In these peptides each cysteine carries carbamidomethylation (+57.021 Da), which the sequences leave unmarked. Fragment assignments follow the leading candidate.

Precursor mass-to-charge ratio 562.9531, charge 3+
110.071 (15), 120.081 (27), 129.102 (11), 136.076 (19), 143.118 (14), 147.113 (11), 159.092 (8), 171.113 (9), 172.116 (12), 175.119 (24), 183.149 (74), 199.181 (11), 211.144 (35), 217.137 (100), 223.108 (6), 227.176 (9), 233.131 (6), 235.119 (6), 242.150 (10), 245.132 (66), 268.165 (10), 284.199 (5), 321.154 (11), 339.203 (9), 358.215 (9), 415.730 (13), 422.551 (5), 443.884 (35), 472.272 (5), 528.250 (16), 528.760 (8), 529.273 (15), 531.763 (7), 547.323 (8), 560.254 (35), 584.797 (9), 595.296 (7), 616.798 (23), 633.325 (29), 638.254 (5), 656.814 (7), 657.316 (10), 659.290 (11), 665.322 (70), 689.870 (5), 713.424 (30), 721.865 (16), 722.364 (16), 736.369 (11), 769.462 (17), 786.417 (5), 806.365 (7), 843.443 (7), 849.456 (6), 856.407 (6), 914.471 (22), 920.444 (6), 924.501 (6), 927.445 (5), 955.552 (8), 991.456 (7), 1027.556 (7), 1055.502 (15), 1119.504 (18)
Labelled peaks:
* 175.119 = y1
* 659.290 = y5
* 806.365 = y6
* 991.456 = y8
* 1119.504 = y10
* 560.254 = y10^2
* 616.798 = y11^2
* 665.322 = y12^2
* 443.884 = y12^3
* 721.865 = y13^2
* 245.132 = b2
* 358.215 = b3
* 595.296 = y5-CH4SO
* 856.407 = y7-CH4SO
* 927.445 = y8-CH4SO
* 1055.502 = y10-CH4SO
* 584.797 = y11-CH4SO^2
* 633.325 = y12-CH4SO^2
* 656.814 = y12-NH3^2
* 689.870 = y13-CH4SO^2
* 217.137 = a2
* 143.118 = internal IG-CO
* 171.113 = internal IG
* 183.149 = internal LP-CO
* 199.181 = internal IL-CO
* 211.144 = internal LP
* 227.176 = internal IL
* 242.150 = internal IGA
* 268.165 = internal PIG
* 339.203 = internal PIGA
* 110.071 = immonium H
* 120.081 = immonium F
* 657.316 = y12-NH3^2 iso1
* 722.364 = y13^2 iso1
Call: MILPIGAANFHEAM[+15.9949]R - firm
Modifications: oxidation on M14
Monoisotopic mass: 1685.8382 Da
Mass error: -0.4 ppm
Share of listed intensity explained: 71%
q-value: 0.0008
Measured neutral mass: 1685.837 Da
Cleavage: one end was not made by the enzyme
Order not shown by the fragments: M1-I2, G6-A7, A8-N9, H11-M14

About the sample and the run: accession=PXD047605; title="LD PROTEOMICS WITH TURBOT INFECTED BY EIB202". The sample analysed here came from Scophthalmus maximus. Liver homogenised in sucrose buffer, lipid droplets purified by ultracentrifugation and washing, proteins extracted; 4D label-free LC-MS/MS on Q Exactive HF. Digestion was done with trypsin. Fragmentation by HCD; spectra measured on Q Exactive HF.